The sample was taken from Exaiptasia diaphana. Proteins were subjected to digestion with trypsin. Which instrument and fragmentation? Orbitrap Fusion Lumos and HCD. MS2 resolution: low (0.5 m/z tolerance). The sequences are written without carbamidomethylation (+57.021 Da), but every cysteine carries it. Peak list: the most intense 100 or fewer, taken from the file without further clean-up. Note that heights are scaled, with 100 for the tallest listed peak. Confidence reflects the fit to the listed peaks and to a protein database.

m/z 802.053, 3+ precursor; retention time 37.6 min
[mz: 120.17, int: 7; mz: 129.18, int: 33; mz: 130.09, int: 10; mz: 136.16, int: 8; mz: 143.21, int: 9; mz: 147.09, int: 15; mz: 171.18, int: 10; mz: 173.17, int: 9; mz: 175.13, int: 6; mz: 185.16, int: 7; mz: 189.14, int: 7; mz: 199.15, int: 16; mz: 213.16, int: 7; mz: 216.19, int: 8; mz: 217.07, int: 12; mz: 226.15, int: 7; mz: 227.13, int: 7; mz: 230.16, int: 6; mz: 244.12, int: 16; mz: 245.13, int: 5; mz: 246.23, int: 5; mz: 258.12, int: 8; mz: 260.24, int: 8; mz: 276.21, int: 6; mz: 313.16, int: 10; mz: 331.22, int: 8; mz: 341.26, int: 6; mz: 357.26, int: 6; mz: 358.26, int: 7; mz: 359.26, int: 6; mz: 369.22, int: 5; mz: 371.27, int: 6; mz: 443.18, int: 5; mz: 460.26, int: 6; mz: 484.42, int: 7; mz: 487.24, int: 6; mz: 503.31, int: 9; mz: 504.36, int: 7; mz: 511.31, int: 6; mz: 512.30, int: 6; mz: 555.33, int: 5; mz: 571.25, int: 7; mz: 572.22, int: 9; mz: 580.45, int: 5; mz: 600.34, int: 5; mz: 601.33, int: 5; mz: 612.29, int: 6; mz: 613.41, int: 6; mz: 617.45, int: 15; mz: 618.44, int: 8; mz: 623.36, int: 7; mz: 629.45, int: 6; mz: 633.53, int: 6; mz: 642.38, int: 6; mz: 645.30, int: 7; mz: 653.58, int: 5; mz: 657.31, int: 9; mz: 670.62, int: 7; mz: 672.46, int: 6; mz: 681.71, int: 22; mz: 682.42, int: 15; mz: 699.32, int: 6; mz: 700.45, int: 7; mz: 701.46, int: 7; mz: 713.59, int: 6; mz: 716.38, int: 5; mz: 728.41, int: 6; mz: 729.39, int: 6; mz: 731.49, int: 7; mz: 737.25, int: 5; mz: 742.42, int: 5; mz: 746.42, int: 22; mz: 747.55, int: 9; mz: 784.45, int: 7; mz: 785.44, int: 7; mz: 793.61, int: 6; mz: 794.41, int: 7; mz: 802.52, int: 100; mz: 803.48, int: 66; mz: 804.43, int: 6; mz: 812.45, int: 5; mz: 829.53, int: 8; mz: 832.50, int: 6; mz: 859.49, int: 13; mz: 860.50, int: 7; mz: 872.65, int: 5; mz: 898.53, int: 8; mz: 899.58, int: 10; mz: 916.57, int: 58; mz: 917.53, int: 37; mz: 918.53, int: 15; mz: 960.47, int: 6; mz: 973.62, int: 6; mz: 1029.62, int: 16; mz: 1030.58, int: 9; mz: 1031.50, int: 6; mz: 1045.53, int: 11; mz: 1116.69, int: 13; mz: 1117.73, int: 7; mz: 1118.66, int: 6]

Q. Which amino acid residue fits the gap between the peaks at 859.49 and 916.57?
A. Subtraction gives 57.08, which matches the residue mass of glycine (G) (57.02).

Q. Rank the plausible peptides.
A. TDNESLKQENESLGLENNELK (0.99)

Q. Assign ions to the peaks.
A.
y1-H2O: 129.18
y1: 147.09
a2: 189.14
b2-H2O: 199.15
b2: 217.07
y2: 260.24
b3-H2O: 313.16
b3: 331.22
y3-H2O: 371.27
b4-NH3: 443.18
b4: 460.26
y4: 503.31
b10^2: 580.45
y5-NH3: 600.34
y5: 617.45
y5 isotope: 618.44
y11^2: 623.36
y6-H2O: 728.41
y6: 746.42
y6 isotope: 747.55
y7: 859.49
y7 isotope: 860.50
b8-H2O or y8-H2O: 898.53
y8-NH3 or b8-NH3: 899.58
y8: 916.57
y8 isotope: 917.53
y9: 1029.62
y9 isotope: 1030.58
b9: 1045.53
y10: 1116.69
y10 isotope: 1117.73